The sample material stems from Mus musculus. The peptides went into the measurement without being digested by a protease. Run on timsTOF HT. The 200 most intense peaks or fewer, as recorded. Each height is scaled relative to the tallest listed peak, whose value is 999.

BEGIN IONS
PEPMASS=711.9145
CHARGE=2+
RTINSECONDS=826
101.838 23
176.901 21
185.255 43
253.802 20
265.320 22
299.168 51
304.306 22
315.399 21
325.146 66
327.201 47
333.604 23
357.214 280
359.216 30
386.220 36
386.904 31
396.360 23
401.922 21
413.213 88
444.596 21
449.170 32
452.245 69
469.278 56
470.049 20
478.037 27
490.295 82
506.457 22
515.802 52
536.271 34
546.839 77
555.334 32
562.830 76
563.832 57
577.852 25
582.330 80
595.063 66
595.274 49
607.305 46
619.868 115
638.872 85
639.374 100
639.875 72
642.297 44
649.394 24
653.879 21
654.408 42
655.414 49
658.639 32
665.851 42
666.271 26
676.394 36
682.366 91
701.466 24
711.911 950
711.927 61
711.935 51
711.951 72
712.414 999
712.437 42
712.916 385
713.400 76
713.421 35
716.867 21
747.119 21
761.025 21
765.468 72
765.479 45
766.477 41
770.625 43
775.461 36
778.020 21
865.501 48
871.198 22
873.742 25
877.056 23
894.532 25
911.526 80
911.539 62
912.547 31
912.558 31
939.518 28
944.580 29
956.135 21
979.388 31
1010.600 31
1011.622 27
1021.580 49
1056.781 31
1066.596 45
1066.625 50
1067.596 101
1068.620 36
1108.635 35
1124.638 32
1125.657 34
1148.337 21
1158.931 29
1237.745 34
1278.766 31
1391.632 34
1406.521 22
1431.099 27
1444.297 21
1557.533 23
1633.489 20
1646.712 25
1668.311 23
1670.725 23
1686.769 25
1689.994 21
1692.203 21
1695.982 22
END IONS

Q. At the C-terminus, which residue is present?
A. Residue: glutamine (Q).

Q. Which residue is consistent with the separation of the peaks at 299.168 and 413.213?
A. For a gap of 114.045, the match is asparagine (N), with residue mass 114.043.

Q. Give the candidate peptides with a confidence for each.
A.
* ANLNVQARAKPLQ - 99%

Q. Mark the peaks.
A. 299.168 -> b3; 327.201 -> internal LNV; 357.214 -> y3; 413.213 -> b4; 562.830 -> y10++; 582.330 -> b11++; 638.872 -> b12++; 639.374 -> b12++ isotope; 639.875 -> b12++ 2nd isotope; 676.394 -> y12++; 711.911 -> p++; 894.532 -> y8-NH3; 911.539 -> y8; 912.547 -> y8 isotope; 1010.600 -> y9; 1066.625 -> b10; 1124.638 -> y10; 1237.745 -> y11

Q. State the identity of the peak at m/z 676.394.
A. That's y12++ at m/z 676.394, in other words the last 12 residues (NLNVQARAKPLQ), charge 2+.

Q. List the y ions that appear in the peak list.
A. y3, y8, y9, y10, y11 and y12.

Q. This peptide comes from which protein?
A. BTB/POZ domain-containing protein 8 (Btbd8, D3YUB6), residues 688 to 700.